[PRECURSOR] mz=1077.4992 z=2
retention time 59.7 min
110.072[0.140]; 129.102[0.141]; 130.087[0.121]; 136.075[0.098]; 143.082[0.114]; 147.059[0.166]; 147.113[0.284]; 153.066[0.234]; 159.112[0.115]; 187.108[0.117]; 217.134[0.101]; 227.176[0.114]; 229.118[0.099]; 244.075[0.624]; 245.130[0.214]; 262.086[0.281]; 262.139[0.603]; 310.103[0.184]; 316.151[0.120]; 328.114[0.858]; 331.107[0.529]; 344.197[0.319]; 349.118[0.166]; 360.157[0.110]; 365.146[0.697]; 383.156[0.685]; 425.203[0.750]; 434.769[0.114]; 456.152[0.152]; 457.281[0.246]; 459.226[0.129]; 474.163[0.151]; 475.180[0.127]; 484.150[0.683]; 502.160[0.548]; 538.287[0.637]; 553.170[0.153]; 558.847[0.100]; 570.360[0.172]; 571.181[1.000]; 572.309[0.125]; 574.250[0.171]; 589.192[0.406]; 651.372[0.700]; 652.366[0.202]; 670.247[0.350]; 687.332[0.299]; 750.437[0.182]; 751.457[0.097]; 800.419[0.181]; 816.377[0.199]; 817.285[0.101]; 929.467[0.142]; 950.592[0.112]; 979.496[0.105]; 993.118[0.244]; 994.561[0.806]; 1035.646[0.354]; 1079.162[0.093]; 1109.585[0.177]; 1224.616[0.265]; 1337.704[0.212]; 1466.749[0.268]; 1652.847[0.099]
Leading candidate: [Gln->pyro-Glu]-QENM[Oxidation]SVELDDPFVLLYDK
Match probability: 99%
Theoretical neutral mass: 2152.9875 Da; Precursor error: -1.7 ppm; Share of listed intensity explained: 67%; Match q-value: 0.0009; Neutral mass: 2152.984 Da
Annotation: [(147.113, "y1 +K"), (262.139, "y2 +D"), (425.203, "y3 +Y"), (538.287, "y4 +L"), (651.372, "y5 +L"), (750.437, "y6 +V"), (994.561, "y8 +PF"), (1109.585, "y9 +D"), (1224.616, "y10 +D"), (1337.704, "y11 +L"), (1466.749, "y12 +E"), (1652.847, "y14 +SV"), (502.160, "b4"), (589.192, "b5 +S"), (129.102, "y1-H2O"), (130.087, "y1-NH3"), (484.150, "b4-H2O"), (571.181, "b5-H2O"), (670.247, "b6-H2O"), (474.163, "a4"), (159.112, "internal SV-CO"), (187.108, "internal SV"), (217.134, "internal PF-CO"), (227.176, "internal LL"), (229.118, "internal VE"), (245.130, "internal PF"), (262.086, "internal NM[Oxidation]"), (316.151, "internal SVE"), (328.114, "internal DDP"), (331.107, "internal NM[Oxidation]S-H2O"), (344.197, "internal PFV"), (349.118, "internal NM[Oxidation]S"), (360.157, "internal DPF"), (457.281, "internal PFVL"), (459.226, "internal DPFV"), (475.180, "internal DDPF"), (136.075, "immonium Y")]

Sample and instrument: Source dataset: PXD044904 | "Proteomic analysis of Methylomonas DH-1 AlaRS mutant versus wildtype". Source organism: Methylomonas sp. Cell lysate proteins (100 µg) in TEAB reduced with DTT, alkylated with IAA, trypsin-digested, desalted on Oasis HLB; nanoLC on PepMap C18 50 cm, 130 min gradient; Q Exactive Plus positive mode, data-dependent top 12. Sample conditions: strain: DH-1; material: cells; medium: nitrate mineral salts medium with 20% methane. Proteolytic enzyme: trypsin. Acquired on Q Exactive Plus with HCD.